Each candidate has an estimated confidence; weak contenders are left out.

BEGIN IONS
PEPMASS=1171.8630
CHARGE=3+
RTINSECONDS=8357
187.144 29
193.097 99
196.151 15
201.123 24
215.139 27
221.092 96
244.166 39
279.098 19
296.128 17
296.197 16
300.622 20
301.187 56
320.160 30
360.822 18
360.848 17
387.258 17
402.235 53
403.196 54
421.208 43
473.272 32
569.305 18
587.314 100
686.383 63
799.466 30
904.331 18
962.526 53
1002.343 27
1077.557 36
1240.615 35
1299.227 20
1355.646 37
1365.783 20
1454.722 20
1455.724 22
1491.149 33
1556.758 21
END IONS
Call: GYVTIEYTDEEHAGYTETVDYDYLVNATGPK - 99%
Modifications: none
Chemical formula: C157H225N35O57
Calculated monoisotopic mass: 3512.5784 Da
Explained intensity: 80%
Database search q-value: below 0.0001
From protein: Sulfide-quinone reductase, putative (CT0117, Q8KG51)
Observed mass: 3512.567 Da
Marked peaks: 187.144 -> int(TI-CO) | 193.097 -> a2 | 201.123 -> int(VT) | 215.139 -> int(TI) | 221.092 -> b2 | 244.166 -> y2 | 279.098 -> int(DY) | 301.187 -> y3 | 320.160 -> b3 | 402.235 -> y4 | 403.196 -> b4-H2O | 421.208 -> b4 | 473.272 -> y5 | 569.305 -> y6-H2O | 587.314 -> y6 | 686.383 -> y7 | 799.466 -> y8 | 962.526 -> y9 | 1077.557 -> y10 | 1240.615 -> y11 | 1355.646 -> y12 | 1454.722 -> y13 | 1455.724 -> y13 isotope

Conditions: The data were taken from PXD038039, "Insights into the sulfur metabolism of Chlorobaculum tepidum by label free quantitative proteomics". This sample is of Chlorobaculum tepidum TLS origin. Conditions of this sample: material: whole cell lysate; time: 40 hours post incubation. Enzyme used for proteolysis: trypsin. Ion dissociation was performed by HCD.